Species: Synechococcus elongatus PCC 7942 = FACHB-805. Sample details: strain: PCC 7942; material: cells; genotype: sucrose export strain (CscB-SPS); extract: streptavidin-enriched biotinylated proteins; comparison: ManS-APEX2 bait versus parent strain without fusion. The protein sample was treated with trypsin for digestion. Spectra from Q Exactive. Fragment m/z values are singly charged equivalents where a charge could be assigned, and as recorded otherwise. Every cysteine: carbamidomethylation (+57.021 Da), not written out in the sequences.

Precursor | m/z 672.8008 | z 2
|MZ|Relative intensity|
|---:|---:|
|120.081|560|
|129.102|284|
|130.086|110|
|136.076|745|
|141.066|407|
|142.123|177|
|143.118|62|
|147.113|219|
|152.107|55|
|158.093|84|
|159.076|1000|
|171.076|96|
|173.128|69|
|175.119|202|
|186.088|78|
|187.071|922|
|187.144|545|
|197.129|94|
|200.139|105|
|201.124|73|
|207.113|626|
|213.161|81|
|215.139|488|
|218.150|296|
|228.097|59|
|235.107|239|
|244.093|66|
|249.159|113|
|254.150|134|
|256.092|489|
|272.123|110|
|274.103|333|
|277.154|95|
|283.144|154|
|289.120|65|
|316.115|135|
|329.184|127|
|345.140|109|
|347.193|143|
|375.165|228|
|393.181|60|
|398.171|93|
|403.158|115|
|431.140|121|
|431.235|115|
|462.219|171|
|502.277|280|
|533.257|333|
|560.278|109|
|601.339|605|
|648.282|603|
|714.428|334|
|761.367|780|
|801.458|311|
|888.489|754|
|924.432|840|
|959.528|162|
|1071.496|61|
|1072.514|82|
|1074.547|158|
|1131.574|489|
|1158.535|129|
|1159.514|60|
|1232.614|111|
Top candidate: GESFYLDADEAK (prob. 99%)
Formula: C59H85N13O23 | Monoisotopic mass: 1343.5881 Da | Error: -0.8 ppm | Bond coverage: 10 of 11 | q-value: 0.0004 | Source protein: Uncharacterized protein (Synpcc7942_0843, Q31PZ5) | Location: 25-36 | Taxon: Synechococcus elongatus | Precursor neutral mass: 1343.587 Da | Order taken from the database: G1-E2
Peak identities:
m/z 120.081: imm. F
m/z 129.102: y_1-H2O
m/z 130.086: y_1-NH3
m/z 136.076: imm. Y
m/z 147.113: y_1
m/z 159.076: a_2
m/z 187.071: b_2
m/z 200.139: y_2-H2O
m/z 201.124: y_2-NH3
m/z 207.113: int SF-CO
m/z 218.150: y_2
m/z 235.107: int SF
m/z 249.159: int YL-CO
m/z 256.092: b_3-H2O
m/z 274.103: b_3
m/z 277.154: int YL
m/z 316.115: int ADE
m/z 329.184: y_3-H2O
m/z 347.193: y_3
m/z 398.171: int SFY
m/z 403.158: b_4-H2O
m/z 431.140: int DADE
m/z 462.219: y_4
m/z 533.257: y_5
m/z 648.282: y_6
m/z 761.367: y_7
m/z 924.432: y_8
m/z 1071.496: y_9
m/z 1158.535: y_10